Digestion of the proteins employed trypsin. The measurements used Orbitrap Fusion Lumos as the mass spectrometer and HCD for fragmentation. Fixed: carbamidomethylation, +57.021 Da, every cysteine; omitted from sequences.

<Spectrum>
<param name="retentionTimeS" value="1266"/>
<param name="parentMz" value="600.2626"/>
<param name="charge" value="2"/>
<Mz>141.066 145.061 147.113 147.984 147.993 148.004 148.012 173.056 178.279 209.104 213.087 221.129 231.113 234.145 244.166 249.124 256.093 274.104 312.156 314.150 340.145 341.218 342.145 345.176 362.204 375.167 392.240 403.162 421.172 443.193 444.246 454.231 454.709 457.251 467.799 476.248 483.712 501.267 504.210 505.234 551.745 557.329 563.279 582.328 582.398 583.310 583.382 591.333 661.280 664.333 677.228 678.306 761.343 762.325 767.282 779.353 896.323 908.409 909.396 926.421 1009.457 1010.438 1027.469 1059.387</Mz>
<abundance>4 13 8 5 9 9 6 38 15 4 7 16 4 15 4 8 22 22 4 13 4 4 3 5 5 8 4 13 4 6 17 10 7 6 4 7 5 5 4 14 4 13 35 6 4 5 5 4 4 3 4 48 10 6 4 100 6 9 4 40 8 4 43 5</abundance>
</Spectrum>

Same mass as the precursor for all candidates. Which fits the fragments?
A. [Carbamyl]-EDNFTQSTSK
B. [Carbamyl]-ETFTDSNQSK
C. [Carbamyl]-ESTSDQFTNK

Answer: B ([Carbamyl]-ETFTDSNQSK).

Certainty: probable, 90%
Fragment matches: 779.353 = y7 | 678.306 = y6 | 1027.469 = y9 | 926.421 = y8 | 173.056 = b1 | 563.279 = y5 | 256.093 = b2-H2O | 274.104 = b2 | 221.129 = int TF-CO | 234.145 = y2 | 505.234 = y9-H2O 2+ | 145.061 = a1 | 403.162 = b3-H2O | 761.343 = y7-H2O | 908.409 = y8-H2O | 147.113 = y1 | 249.124 = int TF | 1009.457 = y9-H2O | 476.248 = y4 | 454.709 = y8-H2O 2+ | 762.325 = y7-NH3 | 345.176 = y3-NH3 | 362.204 = y3 | 909.396 = y8-NH3 | 231.113 = int TF-H2O | 421.172 = b3 | 1010.438 = y9-NH3 | 661.280 = y6-NH3 | 504.210 = b4-H2O